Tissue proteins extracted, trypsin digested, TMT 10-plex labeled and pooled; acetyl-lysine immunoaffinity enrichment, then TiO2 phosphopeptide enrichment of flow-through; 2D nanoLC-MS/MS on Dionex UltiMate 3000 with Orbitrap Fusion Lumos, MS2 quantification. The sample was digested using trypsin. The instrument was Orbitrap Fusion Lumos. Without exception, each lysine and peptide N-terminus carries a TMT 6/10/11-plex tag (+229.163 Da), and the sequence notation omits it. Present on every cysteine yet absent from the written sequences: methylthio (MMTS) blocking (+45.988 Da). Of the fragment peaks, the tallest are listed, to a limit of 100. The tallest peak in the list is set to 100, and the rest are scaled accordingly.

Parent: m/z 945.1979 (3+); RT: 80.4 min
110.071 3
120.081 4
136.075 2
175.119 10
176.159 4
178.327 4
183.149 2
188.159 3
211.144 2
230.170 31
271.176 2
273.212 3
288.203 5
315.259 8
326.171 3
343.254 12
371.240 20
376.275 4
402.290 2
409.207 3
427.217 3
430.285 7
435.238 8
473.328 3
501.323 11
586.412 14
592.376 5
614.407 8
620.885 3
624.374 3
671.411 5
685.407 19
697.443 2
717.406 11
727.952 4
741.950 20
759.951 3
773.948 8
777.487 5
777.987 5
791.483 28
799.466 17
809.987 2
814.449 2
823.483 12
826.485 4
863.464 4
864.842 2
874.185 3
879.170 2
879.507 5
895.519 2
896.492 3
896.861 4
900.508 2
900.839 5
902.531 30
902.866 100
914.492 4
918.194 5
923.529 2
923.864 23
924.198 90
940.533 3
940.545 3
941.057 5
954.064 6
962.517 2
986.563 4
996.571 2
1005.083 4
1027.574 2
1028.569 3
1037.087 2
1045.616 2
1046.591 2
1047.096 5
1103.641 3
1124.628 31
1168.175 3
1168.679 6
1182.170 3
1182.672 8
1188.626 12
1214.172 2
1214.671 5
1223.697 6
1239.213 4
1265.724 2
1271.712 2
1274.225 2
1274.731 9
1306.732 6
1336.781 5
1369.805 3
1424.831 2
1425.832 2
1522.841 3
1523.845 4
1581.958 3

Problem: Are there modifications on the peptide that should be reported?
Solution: Yes. Modification list: oxidation on M5 and oxidation on M19.

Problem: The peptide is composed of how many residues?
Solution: 21 residues in total.

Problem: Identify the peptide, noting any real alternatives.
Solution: LSAIM[Oxidation]EKGELVPLDTVLDM[Oxidation]LR, confident, 99%

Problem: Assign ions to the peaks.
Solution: 175.119 (y1), 230.170 (cleaved tag), 271.176 (y2-NH3), 288.203 (y2), 315.259 (a1), 343.254 (b1), 371.240 (y3-CH4SO), 402.290 (a2), 430.285 (b2), 435.238 (y3), 473.328 (a3), 501.323 (b3), 586.412 (a4), 614.407 (b4), 624.374 (b7 2+), 697.443 (b5-CH4SO), 717.406 (b9 2+), 773.948 (b10 2+), 799.466 (y7-CH4SO), 823.483 (b11 2+), 826.485 (b6-CH4SO), 863.464 (y7), 914.492 (y8-CH4SO), 923.864 (prec-CH4SO 3+), 1027.574 (b15-H2O 2+), 1028.569 (y16-NH3 2+), 1124.628 (y10-CH4SO), 1188.626 (y10), 1223.697 (y11-CH4SO), 1336.781 (y12-CH4SO), 1369.805 (b9-CH4SO), 1522.841 (y14-CH4SO), 1523.845 (y14-CH4SO isotope), 1581.958 (b11-CH4SO)

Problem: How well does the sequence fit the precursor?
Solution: Against the calculated m/z of 945.1988, the error is -1.0 ppm.

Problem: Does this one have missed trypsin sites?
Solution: Missed after K7; count 1.

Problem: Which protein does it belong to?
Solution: Adenylate kinase isoenzyme 1 (Ak1, Q9R0Y5), residues 57 to 77.